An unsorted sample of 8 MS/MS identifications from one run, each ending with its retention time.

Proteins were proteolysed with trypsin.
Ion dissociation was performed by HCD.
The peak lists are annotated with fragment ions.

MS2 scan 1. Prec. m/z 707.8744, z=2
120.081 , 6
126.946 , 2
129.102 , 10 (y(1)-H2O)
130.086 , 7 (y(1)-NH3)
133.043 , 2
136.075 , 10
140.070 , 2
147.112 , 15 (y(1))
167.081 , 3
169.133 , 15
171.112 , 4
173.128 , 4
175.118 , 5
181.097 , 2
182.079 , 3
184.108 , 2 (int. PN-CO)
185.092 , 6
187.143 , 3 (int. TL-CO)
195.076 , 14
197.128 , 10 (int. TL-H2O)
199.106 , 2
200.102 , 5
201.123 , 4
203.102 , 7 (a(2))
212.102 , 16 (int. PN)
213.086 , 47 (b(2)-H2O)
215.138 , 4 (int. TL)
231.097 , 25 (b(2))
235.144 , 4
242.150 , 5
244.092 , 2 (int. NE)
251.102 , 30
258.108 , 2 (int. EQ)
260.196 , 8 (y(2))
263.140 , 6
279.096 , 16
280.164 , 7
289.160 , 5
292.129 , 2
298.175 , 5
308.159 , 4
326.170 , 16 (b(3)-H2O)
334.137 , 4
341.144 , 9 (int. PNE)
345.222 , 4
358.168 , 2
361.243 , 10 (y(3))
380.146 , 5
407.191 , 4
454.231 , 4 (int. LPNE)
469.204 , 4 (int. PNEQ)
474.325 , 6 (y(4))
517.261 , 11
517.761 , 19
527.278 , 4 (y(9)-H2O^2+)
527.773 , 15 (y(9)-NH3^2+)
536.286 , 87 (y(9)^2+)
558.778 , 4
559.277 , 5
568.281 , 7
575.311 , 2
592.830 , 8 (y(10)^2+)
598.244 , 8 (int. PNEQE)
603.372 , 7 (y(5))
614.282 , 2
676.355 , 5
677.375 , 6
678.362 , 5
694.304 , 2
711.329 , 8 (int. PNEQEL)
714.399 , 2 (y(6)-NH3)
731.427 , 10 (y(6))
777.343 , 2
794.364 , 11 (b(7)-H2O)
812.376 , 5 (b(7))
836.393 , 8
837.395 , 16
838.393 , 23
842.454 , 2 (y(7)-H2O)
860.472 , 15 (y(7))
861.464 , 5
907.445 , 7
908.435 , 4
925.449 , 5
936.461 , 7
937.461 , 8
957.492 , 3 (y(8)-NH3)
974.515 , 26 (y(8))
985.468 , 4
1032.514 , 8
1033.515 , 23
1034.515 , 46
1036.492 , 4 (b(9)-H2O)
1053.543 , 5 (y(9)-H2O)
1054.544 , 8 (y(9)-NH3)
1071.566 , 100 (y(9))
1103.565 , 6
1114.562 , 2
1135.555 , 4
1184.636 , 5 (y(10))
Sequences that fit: {"ETLPNEQELTIK": "99%"}
RT (min): 33.0

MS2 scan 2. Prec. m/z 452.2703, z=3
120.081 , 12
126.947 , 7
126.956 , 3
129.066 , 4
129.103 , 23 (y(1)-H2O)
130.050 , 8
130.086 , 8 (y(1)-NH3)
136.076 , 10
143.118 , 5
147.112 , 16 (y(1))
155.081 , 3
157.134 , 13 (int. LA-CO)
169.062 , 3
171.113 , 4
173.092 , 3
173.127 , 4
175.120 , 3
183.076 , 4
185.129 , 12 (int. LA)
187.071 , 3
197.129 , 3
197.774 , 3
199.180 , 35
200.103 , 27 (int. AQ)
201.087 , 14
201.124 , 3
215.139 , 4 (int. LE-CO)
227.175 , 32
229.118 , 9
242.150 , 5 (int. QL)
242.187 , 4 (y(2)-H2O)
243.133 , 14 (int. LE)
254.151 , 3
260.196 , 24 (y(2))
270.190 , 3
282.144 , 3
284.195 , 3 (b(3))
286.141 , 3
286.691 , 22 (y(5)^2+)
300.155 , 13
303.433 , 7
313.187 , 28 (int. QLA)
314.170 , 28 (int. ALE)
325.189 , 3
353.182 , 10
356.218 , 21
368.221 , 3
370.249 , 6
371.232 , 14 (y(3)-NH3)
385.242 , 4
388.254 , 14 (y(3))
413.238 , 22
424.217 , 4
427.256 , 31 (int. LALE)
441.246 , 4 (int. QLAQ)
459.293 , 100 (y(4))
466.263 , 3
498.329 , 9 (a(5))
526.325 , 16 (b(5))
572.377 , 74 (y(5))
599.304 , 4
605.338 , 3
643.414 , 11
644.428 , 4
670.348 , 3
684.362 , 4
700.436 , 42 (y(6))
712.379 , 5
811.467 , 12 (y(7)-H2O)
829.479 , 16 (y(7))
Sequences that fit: {"VLALEEQLAQLK": "95%"}
RT (min): 62.3

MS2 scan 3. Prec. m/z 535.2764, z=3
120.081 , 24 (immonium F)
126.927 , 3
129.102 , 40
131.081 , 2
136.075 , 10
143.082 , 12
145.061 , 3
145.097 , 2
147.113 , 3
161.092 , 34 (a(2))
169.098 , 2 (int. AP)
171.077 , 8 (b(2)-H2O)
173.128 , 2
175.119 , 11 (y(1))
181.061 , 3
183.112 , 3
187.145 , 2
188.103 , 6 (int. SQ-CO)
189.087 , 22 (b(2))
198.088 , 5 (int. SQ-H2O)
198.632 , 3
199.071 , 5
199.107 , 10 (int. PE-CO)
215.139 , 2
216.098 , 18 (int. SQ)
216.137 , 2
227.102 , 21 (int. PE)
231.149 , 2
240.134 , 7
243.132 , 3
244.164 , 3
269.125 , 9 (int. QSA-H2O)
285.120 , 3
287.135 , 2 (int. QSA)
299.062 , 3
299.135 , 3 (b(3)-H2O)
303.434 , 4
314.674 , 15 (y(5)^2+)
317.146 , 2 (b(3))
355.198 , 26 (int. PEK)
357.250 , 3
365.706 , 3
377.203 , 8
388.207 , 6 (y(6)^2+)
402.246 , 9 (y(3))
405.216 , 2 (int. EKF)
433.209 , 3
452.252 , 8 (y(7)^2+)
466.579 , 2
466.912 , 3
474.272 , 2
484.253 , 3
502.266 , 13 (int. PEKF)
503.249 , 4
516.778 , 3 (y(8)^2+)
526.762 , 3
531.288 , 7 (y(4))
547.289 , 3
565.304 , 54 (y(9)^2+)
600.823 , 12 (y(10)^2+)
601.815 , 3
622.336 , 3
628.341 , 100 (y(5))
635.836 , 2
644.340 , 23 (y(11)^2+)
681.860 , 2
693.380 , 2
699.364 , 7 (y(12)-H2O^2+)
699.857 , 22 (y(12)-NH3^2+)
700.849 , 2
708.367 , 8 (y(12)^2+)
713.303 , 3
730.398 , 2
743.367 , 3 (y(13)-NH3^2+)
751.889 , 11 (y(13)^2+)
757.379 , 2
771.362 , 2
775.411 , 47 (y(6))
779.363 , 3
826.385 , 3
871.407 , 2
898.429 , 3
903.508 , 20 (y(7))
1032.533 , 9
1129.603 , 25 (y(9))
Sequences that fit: {"TSQSAPEKFPENLR": "99%"}
RT (min): 18.7

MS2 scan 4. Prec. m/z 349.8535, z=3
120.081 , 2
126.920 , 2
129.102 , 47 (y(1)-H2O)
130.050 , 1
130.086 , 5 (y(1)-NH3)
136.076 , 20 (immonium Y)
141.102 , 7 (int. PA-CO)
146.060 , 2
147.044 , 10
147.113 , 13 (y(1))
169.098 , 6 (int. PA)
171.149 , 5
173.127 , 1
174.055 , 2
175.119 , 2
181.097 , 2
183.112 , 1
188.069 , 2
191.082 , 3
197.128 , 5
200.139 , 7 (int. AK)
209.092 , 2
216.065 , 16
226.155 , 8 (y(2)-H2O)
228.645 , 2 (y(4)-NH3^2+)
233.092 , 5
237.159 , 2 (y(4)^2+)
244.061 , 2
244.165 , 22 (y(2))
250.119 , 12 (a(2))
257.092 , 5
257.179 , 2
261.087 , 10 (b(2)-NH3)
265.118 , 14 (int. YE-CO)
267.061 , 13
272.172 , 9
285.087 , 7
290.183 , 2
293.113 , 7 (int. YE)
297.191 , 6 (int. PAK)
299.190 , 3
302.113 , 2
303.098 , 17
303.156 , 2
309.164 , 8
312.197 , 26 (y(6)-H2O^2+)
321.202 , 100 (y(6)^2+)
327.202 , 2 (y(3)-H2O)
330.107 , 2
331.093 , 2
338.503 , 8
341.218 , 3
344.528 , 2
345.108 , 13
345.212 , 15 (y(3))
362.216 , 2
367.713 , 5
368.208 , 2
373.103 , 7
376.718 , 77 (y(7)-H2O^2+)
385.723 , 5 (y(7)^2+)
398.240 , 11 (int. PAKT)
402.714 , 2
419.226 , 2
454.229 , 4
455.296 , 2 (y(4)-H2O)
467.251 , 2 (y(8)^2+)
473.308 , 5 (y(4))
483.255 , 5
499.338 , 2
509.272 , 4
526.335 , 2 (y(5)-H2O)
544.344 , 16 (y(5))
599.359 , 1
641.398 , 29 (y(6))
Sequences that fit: {"NYEPAKTPK": "99%"}
RT (min): 2.8

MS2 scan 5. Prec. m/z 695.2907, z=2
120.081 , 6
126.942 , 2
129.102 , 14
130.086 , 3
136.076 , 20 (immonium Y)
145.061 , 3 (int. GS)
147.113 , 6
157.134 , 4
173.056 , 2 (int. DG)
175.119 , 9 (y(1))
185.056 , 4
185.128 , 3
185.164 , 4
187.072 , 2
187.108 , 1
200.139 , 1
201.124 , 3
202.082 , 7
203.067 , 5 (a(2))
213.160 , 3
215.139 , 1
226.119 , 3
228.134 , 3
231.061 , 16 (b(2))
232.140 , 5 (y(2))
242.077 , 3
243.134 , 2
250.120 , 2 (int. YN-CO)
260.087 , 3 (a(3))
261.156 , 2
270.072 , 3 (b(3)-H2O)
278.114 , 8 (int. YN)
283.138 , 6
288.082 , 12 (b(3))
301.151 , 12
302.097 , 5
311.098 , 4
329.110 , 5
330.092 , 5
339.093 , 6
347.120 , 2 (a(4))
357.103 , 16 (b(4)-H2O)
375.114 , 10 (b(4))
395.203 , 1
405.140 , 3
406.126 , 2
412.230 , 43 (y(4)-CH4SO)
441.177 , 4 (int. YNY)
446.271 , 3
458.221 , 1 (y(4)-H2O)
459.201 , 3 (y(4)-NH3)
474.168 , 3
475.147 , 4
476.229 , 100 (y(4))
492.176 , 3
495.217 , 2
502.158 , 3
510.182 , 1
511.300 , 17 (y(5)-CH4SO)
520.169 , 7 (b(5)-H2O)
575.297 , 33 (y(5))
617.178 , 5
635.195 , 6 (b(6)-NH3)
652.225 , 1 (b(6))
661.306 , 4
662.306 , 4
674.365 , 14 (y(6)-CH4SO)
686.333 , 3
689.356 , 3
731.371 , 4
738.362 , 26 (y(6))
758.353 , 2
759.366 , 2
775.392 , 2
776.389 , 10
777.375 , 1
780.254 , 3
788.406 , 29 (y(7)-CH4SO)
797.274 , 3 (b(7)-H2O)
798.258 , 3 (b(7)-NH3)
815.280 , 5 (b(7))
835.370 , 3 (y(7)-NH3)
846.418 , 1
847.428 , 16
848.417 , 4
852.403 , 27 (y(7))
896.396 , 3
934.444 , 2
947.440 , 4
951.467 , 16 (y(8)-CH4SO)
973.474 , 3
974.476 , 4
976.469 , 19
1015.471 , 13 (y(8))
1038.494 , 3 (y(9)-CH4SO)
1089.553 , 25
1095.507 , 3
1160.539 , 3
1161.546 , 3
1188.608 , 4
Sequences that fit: {"DDGSYNYVPM(+15.99)GR": "99%"}
Probable second peptide in the scan: NSVLEASNEASLR/2 at m/z 695.35, with 202.082: b(2), 301.151: b(3), 446.271: y(4), 689.356: y(6), 776.389: y(7), 847.428: y(8), 976.469: y(9), 1089.553: y(10)
RT (min): 25.3

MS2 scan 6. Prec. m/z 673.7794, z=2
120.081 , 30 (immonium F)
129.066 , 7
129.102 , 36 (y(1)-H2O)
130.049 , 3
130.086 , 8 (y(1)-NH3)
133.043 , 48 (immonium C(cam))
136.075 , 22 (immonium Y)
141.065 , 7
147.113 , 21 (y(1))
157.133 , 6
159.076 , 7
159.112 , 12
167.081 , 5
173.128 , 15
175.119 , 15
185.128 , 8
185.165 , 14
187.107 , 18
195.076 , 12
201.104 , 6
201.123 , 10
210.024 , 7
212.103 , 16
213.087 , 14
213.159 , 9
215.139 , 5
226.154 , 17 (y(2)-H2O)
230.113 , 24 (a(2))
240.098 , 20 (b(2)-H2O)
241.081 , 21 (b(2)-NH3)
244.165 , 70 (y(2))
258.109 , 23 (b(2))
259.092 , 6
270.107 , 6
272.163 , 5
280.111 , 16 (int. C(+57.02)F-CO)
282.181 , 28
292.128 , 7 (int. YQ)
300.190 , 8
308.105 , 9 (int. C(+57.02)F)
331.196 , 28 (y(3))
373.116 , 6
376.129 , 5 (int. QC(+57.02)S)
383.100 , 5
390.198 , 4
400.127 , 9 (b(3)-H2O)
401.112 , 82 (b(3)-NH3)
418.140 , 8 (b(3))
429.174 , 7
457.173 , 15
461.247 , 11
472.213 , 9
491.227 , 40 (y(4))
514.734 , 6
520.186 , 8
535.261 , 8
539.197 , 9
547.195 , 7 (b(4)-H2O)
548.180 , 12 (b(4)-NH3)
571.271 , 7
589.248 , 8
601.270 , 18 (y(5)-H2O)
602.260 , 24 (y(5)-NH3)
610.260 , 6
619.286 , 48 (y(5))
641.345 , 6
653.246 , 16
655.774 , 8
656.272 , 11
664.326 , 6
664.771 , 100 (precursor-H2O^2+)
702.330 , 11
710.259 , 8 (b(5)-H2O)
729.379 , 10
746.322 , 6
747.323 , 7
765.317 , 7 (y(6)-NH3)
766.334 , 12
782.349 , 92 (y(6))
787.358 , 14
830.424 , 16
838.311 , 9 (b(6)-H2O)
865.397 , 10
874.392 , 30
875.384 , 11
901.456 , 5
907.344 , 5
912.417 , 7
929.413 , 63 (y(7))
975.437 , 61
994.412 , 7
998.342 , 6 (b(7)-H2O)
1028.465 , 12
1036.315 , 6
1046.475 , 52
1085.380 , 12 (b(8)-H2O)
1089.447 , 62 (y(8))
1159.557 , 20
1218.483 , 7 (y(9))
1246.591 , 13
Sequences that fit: {"QEC(+57.02)FYQC(+57.02)SPK": "99%"}
RT (min): 16.1

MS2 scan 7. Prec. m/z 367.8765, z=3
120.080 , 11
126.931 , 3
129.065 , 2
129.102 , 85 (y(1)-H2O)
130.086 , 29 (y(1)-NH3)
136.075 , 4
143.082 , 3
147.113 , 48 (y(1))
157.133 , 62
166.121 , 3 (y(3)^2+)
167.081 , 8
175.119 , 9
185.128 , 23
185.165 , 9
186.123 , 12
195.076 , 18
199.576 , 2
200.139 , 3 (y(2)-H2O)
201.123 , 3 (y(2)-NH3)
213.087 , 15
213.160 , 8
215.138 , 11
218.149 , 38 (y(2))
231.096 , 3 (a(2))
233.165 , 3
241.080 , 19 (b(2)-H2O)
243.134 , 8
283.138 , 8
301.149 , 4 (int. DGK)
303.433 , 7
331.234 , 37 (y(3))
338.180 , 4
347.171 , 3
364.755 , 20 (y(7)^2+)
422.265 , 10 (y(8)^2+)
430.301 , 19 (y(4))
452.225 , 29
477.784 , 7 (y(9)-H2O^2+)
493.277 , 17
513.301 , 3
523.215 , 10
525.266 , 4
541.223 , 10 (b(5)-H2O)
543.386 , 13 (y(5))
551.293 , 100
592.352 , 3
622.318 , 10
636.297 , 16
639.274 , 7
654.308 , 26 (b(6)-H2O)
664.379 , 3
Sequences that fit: {"EEDGKLVLAK": "99%"}
RT (min): 14.1

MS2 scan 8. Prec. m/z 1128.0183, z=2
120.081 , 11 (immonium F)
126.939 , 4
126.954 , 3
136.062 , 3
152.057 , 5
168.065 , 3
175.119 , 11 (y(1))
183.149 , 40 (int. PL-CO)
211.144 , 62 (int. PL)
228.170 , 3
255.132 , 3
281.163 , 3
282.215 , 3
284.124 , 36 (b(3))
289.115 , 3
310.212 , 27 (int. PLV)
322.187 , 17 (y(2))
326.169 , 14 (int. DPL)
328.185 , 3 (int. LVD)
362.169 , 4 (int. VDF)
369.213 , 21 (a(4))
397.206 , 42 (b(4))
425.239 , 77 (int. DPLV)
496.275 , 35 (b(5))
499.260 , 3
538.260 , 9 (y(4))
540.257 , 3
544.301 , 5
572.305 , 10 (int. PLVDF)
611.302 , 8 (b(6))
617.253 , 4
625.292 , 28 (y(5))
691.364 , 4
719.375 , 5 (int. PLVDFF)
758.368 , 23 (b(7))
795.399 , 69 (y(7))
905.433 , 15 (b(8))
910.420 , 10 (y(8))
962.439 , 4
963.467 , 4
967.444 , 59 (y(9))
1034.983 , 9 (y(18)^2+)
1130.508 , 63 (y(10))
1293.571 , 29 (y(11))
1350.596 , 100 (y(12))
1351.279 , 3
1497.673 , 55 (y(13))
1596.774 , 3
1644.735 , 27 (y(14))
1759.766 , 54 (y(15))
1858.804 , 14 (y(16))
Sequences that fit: {"ADPLVDFFGYYGDGISSEFR": "99%"}
RT (min): 80.8